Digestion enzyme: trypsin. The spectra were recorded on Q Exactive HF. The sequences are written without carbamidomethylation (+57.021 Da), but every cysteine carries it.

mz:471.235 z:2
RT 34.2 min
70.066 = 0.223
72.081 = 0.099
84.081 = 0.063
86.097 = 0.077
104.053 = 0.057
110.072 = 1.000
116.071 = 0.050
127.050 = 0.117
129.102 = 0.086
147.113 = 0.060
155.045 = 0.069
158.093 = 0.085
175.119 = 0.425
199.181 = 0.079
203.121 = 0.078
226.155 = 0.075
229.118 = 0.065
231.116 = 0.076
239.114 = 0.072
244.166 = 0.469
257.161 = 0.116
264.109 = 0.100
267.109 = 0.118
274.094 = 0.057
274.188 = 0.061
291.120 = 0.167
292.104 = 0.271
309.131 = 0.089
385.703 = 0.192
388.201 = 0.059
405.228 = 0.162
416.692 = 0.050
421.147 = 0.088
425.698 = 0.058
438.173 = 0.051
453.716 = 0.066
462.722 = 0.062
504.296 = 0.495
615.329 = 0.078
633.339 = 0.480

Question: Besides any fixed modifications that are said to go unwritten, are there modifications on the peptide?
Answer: None.

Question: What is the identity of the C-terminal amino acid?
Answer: The residue is arginine (R).

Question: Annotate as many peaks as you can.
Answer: 72.081 imm. V | 104.053 imm. M | 110.072 imm. H | 155.045 b2-NH3 | 158.093 y1-NH3 | 175.119 y1 | 203.121 VM-CO internal | 229.118 EV internal | 231.116 VM internal | 239.114 HE-CO internal | 257.161 y2-NH3 | 267.109 HE internal | 274.188 y2 | 291.120 b3-H2O | 292.104 b3-NH3 | 309.131 b3 | 385.703 y6(2+) | 388.201 y3-NH3 | 405.228 y3 | 421.147 b4-NH3 | 438.173 b4 | 462.722 p-NH3(2+) | 504.296 y4 | 615.329 y5-H2O | 633.339 y5

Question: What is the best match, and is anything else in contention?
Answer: GNHEVMVR [confident]

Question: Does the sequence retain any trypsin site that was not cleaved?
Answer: No, none.

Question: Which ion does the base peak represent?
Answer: m/z 110.072 is assigned as imm. H, that is, the immonium ion of histidine.

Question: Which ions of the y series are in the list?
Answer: y1, y2, y3, y4, y5 and y6.

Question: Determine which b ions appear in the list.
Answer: b3 and b4.